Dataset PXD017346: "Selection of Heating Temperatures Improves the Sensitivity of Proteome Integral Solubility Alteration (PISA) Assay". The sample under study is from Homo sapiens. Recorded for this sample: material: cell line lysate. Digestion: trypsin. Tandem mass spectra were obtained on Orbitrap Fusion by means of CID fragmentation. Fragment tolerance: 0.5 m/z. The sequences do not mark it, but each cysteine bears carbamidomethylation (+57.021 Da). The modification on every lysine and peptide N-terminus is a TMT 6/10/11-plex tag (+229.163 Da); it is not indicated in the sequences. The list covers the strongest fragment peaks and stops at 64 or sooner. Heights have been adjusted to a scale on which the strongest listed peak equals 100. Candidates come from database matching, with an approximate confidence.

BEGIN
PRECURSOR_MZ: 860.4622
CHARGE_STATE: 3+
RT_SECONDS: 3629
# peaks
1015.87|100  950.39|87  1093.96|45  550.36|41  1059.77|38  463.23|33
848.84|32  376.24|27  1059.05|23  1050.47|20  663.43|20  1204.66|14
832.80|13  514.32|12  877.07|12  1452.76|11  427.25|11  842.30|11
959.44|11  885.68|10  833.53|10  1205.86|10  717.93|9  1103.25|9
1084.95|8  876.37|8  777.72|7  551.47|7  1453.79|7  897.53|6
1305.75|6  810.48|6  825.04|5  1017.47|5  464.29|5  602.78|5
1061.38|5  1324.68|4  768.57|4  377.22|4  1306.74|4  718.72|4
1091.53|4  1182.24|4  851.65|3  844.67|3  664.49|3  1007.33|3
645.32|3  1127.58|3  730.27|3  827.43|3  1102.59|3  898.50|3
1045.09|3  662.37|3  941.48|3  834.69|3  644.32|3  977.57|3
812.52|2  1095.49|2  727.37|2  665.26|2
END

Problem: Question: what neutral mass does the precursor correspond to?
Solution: Subtract 1.00728 from the m/z and multiply the result by 3: 2578.365 Da.

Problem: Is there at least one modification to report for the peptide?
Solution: No.

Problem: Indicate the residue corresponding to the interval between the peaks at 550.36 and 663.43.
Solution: Gap 113.07: leucine or isoleucine (L/I), residue mass 113.08.

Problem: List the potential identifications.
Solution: YIENLDNITFTESFLSSK (prob. 99%)

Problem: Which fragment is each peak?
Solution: 376.24 = y1, 463.23 = y2, 550.36 = y3, 663.43 = y4, 810.48 = y5, 897.53 = y6, 1127.58 = y8, 1093.96 = y17 2+, 977.57 = b6, 1091.53 = b7, 1204.66 = b8, 1305.75 = b9, 1452.76 = b10, 842.30 = b12 2+, 885.68 = b13 2+, 1015.87 = b15 2+, 1059.05 = b16 2+, 1102.59 = b17 2+, 644.32 = b9-H2O 2+, 717.93 = b10-H2O 2+, 768.57 = b11-H2O 2+, 832.80 = b12-H2O 2+, 959.44 = b14 2+ or b6-H2O, 377.22 = y1 isotope, 464.29 = y2 isotope, 551.47 = y3 isotope, 664.49 = y4 isotope, 898.50 = y6 isotope, 1306.74 = b9 isotope, 1453.79 = b10 isotope

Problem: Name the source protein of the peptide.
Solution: Zinc finger FYVE domain-containing protein 16 (ZFYVE16, Q7Z3T8), residues 1130 to 1147.

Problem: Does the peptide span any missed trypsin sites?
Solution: Zero.

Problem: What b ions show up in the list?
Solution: b6, b7, b8, b9, b10, b12, b13, b15, b16 and b17.

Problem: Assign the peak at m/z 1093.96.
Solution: The m/z 1093.96 peak is y17 2+, meaning the last 17 residues (IENLDNITFTESFLSSK), charge 2+.